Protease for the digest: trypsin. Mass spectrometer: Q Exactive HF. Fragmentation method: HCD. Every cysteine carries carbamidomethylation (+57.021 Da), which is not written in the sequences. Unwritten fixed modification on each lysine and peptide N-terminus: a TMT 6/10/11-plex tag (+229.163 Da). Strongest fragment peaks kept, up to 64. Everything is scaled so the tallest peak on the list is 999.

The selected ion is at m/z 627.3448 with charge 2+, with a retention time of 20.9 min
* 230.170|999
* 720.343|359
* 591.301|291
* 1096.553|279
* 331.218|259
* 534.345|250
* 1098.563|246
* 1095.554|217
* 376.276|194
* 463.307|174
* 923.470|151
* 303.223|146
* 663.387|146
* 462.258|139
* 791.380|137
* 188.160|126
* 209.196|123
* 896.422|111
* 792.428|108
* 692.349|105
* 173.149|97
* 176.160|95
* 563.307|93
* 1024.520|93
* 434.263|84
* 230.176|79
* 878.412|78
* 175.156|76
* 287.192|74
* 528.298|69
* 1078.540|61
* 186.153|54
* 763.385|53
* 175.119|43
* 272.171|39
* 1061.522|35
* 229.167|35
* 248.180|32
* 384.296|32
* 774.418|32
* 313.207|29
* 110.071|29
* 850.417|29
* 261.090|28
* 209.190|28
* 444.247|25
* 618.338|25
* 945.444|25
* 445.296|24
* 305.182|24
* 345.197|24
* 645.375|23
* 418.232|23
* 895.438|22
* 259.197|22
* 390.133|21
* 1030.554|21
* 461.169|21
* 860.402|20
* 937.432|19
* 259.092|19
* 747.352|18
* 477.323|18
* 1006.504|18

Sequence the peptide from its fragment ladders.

The precursor at m/z 627.3448 with charge 2+ has a neutral mass of 1252.675 Da.

y ions: C-terminus first, starting mass water plus a proton (19.018):
y1 376.276: +357.258 = K(+229.16)
y2 463.307: +87.031 = S
y3 534.345: +71.038 = A
y4 663.387: +129.042 = E
y5 792.428: +129.041 = E
y6 923.470: +131.042 = M
From the final y ion to the full peptide (MH+): 330.21 = T with the terminal +229.16

Beginning at a proton (1.007), read the b ions from the N-terminus:
b1 331.218: +330.211 = T with the terminal +229.16
b2 462.258: +131.040 = M
b3 591.301: +129.043 = E
b4 720.343: +129.042 = E
b5 791.380: +71.037 = A
b6 878.412: +87.032 = S
Subtracting water and the last b ion from MH+: 357.26 = K(+229.16)

Result: TMEEASK, 1252.674 Da (calculated).

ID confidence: near certain, 99%
Identified fragments:
tag ion 230.17
internal EE 259.09
internal ME 261.09
a(1) 303.22
b(1) 331.22
y(1) 376.28
internal MEE 390.13
a(2) 434.26
b(2)-H2O 444.25
y(2)-H2O 445.30
internal MEEA 461.17
b(2) 462.26
y(2) 463.31
y(3) 534.35
a(3) 563.31
b(3) 591.30
prec-H2O^2+ 618.34
y(4)-H2O 645.38
y(4) 663.39
a(4) 692.35
b(4) 720.34
a(5) 763.39
y(5)-H2O 774.42
b(5) 791.38
y(5) 792.43
a(6) 850.42
b(6)-H2O 860.40
b(6) 878.41
y(6) 923.47